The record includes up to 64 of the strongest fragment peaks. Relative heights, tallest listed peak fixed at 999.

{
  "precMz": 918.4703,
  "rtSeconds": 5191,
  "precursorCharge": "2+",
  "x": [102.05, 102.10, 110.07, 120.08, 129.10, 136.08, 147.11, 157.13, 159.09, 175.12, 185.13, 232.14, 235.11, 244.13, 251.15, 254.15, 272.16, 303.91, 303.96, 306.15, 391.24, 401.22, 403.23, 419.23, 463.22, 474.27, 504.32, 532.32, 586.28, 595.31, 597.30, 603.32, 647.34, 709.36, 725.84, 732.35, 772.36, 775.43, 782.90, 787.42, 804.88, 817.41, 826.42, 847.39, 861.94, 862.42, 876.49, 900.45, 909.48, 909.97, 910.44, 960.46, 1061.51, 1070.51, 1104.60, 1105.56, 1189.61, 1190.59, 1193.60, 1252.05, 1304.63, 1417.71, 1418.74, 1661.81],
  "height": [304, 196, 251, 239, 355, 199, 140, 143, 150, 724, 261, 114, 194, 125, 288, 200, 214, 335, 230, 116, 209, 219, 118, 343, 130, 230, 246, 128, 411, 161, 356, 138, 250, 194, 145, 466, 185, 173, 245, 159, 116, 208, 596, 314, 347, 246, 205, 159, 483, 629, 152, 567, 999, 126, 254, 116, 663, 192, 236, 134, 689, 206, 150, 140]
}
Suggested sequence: IASFLDKTLDEEALDR, 0.99
Mods: none
Molecular formula: C80H130N20O29
Matched intensity: 71%
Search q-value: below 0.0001
Fragment matches:
- immonium F, 120.08
- a2+, 157.13
- y1+, 175.12
- b2+, 185.13
- int. SF, 235.11
- int. DK, 244.13
- b3-H2O+, 254.15
- b3+, 272.16
- int. ASF, 306.15
- a4+, 391.24
- b4-H2O+, 401.22
- y3+, 403.23
- b4+, 419.23
- int. SFLD, 463.22
- y4+, 474.27
- a5+, 504.32
- b5+, 532.32
- y5-NH3+, 586.28
- y10++, 595.31
- y5+, 603.32
- b6+, 647.34
- y12++, 709.36
- y6+, 732.35
- b7+, 775.43
- y13++, 782.90
- y14-H2O++, 817.41
- y14++, 826.42
- y7+, 847.39
- y15++, 861.94
- b8+, 876.49
- prec-H2O++, 909.48
- prec-NH3++, 909.97
- y8+, 960.46
- y9+, 1061.51
- b10+, 1104.60
- y10+, 1189.61
- y11+, 1304.63
- y12+, 1417.71
- b15+, 1661.81

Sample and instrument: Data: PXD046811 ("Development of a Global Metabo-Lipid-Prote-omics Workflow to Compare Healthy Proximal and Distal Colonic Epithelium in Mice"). The specimen is from Mus musculus. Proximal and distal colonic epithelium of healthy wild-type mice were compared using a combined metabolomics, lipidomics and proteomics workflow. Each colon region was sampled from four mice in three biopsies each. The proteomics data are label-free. Conditions of this sample: genotype: wild type; health: healthy. Peptides were produced with trypsin as the protease. Spectra were acquired by HCD fragmentation; the instrument was Q Exactive HF-X.